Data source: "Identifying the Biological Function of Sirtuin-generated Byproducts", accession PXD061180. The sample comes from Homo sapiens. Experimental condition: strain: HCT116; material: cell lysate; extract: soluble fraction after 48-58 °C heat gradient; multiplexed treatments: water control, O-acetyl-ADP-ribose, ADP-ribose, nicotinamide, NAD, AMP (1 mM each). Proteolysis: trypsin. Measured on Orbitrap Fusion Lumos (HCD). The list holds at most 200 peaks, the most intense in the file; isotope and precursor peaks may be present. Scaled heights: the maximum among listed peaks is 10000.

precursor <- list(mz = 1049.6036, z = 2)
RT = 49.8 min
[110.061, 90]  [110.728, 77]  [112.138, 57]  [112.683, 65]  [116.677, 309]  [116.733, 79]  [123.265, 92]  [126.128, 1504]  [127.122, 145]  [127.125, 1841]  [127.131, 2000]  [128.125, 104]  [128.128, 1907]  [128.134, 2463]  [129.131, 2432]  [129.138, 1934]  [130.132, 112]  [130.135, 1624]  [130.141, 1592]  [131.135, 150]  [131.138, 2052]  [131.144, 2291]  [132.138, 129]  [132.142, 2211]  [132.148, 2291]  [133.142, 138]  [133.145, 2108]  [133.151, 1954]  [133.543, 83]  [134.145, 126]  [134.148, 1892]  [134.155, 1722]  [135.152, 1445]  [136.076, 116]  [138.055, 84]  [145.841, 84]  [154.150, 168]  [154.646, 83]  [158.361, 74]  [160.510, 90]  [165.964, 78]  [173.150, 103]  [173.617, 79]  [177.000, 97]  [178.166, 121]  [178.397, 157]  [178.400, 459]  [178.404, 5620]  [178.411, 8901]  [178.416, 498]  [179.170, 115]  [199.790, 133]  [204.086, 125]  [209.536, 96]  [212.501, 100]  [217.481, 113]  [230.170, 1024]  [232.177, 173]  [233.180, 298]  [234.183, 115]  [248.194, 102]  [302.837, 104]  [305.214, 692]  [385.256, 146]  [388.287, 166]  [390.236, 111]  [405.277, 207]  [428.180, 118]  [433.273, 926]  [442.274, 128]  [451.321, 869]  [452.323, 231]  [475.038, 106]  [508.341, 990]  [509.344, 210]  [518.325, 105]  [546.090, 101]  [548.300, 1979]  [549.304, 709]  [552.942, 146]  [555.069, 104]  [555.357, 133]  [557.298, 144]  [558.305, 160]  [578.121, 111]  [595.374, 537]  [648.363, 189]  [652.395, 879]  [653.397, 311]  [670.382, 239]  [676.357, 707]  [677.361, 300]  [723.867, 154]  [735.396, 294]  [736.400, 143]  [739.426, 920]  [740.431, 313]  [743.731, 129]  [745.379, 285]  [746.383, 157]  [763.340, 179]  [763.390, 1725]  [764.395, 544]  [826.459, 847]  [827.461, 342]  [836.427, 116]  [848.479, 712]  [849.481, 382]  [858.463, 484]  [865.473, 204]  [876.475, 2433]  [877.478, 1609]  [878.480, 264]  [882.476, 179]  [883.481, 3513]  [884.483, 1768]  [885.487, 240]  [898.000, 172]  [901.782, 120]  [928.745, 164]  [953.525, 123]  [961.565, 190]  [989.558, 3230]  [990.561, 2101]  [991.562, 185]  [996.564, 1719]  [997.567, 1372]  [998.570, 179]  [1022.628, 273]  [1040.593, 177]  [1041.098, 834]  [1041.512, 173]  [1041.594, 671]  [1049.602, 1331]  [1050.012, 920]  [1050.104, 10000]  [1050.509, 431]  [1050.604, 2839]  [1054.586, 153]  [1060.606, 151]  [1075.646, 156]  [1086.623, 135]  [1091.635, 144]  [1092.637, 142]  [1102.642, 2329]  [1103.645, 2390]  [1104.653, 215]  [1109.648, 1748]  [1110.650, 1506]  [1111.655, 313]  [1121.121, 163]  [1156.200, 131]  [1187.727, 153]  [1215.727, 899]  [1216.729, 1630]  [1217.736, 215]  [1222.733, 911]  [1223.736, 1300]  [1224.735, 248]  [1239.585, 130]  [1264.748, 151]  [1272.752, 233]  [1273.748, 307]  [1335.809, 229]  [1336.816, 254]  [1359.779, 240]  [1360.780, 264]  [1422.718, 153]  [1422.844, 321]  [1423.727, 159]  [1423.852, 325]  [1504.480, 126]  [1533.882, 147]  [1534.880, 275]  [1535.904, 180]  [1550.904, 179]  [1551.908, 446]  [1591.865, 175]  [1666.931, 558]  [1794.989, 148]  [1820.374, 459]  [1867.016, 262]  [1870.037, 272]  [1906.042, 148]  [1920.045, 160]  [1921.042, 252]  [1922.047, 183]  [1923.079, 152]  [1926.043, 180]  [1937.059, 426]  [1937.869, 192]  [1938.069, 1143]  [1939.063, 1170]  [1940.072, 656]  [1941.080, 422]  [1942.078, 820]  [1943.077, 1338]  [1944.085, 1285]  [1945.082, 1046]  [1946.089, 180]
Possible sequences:
1. (tmtpro)-QDQSIILLGSSGSGK(tmtpro) (prob. 99%)
PTMs: a TMTpro tag on the N-terminus and a TMTpro tag on K15
Chemical formula: C78[13C]14H158N20[15N]4O30
Intensity explained: 62%
From protein: Unconventional myosin-XVIIIa (MYO18A, Q92614)
Position in protein: 490-504
Species: Homo sapiens
Neutral mass: 2097.193 Da
Order not fixed by the main ion series: none
Annotation:
m/z 883.481: y7
m/z 989.558: b6
m/z 128.134: reporter ion
m/z 876.475: b5
m/z 129.131: reporter ion
m/z 1103.645: b7 13C
m/z 1102.642: b7
m/z 131.144: reporter ion
m/z 132.148: reporter ion
m/z 132.142: reporter ion
m/z 133.145: reporter ion
m/z 990.561: b6 13C
m/z 131.138: reporter ion
m/z 127.131: reporter ion
m/z 548.300: b2
m/z 133.151: reporter ion
m/z 129.138: reporter ion
m/z 128.128: reporter ion
m/z 134.148: reporter ion
m/z 127.125: reporter ion
m/z 884.483: y7 13C
m/z 1109.648: y9
m/z 763.390: b4
m/z 134.155: reporter ion
m/z 996.564: y8
m/z 130.135: reporter ion
m/z 877.478: b5 13C
m/z 130.141: reporter ion
m/z 1110.650: y9 13C
m/z 126.128: reporter ion
m/z 135.152: reporter ion
m/z 997.567: y8 13C
m/z 1049.602: prec++
m/z 1223.736: y10 13C
m/z 508.341: y2
m/z 433.273: b1
m/z 739.426: y5
m/z 1222.733: y10
m/z 1215.727: b8
m/z 652.395: y4
m/z 451.321: y1
m/z 826.459: y6
m/z 1041.098: prec-NH3++
m/z 848.479: a5
m/z 549.304: b2 13C
m/z 676.357: b3
m/z 305.214: tag ion
m/z 1041.594: prec-NH3++ 13C
m/z 764.395: b4 13C
m/z 595.374: y3
m/z 858.463: b5-H2O
m/z 849.481: a5 13C
m/z 827.461: y6 13C
m/z 1423.852: y12 13C
m/z 1422.844: y12
m/z 1111.655: y9 13C2
m/z 740.431: y5 13C
m/z 653.397: y4 13C
m/z 1273.748: b9 13C
m/z 677.361: b3 13C
m/z 735.396: a4
m/z 745.379: b4-H2O
m/z 878.480: b5 13C2
m/z 1360.780: b10 13C
m/z 1336.816: y11 13C
m/z 1224.735: y10 13C2
m/z 1359.779: b10
m/z 885.487: y7 13C2
m/z 1272.752: b9
m/z 452.323: y1 13C
m/z 1335.809: y11
m/z 1104.653: b7 13C2
m/z 509.344: y2 13C
m/z 405.277: a1
m/z 865.473: y7-H2O
m/z 961.565: a6
m/z 648.363: a3
m/z 991.562: b6 13C2
m/z 1550.904: y13
m/z 998.570: y8 13C2
m/z 1040.593: prec-H2O++
m/z 746.383: b4-H2O 13C
m/z 1187.727: a8
m/z 131.135: reporter ion
m/z 1533.882: y13-NH3
m/z 127.122: reporter ion
m/z 1091.635: y9-H2O
m/z 736.400: a4 13C
m/z 1092.637: y9-H2O 13C
m/z 133.142: reporter ion
m/z 132.138: reporter ion
m/z 134.145: reporter ion
m/z 130.132: reporter ion
m/z 128.125: reporter ion